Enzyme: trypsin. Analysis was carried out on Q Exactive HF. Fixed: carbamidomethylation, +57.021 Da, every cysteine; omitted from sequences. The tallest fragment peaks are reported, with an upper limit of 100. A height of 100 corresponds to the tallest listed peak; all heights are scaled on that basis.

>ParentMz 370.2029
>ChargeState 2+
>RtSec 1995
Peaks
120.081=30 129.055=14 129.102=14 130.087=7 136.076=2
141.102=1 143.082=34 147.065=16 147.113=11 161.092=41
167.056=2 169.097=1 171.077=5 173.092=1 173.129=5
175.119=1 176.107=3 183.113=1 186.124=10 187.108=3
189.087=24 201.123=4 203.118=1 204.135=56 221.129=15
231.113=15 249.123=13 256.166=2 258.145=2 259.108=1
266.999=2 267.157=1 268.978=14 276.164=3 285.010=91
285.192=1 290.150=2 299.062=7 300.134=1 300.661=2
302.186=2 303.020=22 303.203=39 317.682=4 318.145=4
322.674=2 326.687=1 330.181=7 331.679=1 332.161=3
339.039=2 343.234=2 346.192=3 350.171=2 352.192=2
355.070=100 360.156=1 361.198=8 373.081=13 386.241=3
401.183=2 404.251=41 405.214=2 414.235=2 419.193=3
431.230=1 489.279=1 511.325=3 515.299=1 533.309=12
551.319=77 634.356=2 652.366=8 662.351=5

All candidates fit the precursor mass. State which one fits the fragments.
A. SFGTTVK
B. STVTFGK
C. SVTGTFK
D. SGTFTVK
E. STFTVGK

STFTVGK, listed as E. Matched b and y ions stand at 3 for A, 7 for B, 4 for C, 3 for D and 9 for E.

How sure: 99%
Fragment annotation: 120.08 = F immonium, 129.10 = y1-H2O, 130.09 = y1-NH3, 147.11 = y1, 161.09 = a2, 171.08 = b2-H2O, 173.13 = internal-TV-CO, 183.11 = internal-TV-H2O, 186.12 = y2-H2O, 187.11 = y2-NH3, 189.09 = b2, 201.12 = internal-TV, 204.14 = y2, 221.13 = internal-TF-CO, 231.11 = internal-TF-H2O, 249.12 = internal-TF, 258.15 = internal-TVG, 267.16 = y5-H2O++, 276.16 = y5++, 285.19 = y3-H2O, 303.20 = y3, 317.68 = y6-H2O++, 318.15 = b3-H2O, 326.69 = y6++, 332.16 = internal-TFT-H2O, 350.17 = internal-TFT, 361.20 = p-H2O++, 386.24 = y4-H2O, 404.25 = y4, 405.21 = internal-FTVG, 419.19 = b4-H2O, 533.31 = y5-H2O, 551.32 = y5, 634.36 = y6-H2O, 652.37 = y6